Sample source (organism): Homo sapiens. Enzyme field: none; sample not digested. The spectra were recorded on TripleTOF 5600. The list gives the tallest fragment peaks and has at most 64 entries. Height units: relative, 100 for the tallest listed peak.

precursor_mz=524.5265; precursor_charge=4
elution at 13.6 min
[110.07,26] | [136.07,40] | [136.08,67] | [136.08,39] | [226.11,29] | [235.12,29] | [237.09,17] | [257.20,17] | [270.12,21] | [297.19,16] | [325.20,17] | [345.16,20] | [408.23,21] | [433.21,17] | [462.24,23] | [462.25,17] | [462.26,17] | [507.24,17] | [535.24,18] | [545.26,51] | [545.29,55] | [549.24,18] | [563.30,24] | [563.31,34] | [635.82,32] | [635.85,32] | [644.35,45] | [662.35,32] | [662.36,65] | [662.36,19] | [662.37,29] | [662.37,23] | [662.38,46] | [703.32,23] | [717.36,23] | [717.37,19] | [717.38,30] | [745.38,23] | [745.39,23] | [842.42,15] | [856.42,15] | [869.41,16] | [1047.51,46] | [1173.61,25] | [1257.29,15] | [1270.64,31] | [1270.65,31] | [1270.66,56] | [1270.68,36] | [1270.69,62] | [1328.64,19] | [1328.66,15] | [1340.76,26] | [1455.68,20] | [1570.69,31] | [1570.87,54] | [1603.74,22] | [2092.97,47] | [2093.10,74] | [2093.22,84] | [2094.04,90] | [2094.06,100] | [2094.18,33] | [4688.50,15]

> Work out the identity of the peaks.
270.12 = y2 +HN | 535.24 = y4 +QH | 745.38 = y6 +PL | 1173.61 = y10 | 1270.66 = y11 +P | 635.82 = y11++ | 717.37 = y12++ +Y | 545.29 = y14+++ +TV | 235.12 = b2 +HP | 462.25 = b4 +QV | 563.30 = b5 +T | 662.36 = b6 +V | 408.23 = b11+++ | 856.42 = y7-NH3 | 345.16 = b3-H2O | 644.35 = b6-H2O | 297.19 = int(PAK) | 110.07 = immonium H | 136.07 = immonium Y

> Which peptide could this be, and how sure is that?
HPQVTVYPAKTQPLQHHN
Probability: 99%
Alternatives: none close

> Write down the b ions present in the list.
b2, b4, b5, b6 and b11.

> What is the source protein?
HLA class II histocompatibility antigen, DR beta 3 chain (HLA-DRB3, P79483), residues 125 to 142.

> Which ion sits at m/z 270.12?
The ion y2 gives the peak at m/z 270.12; it corresponds to the last 2 residues (HN), charge 1+.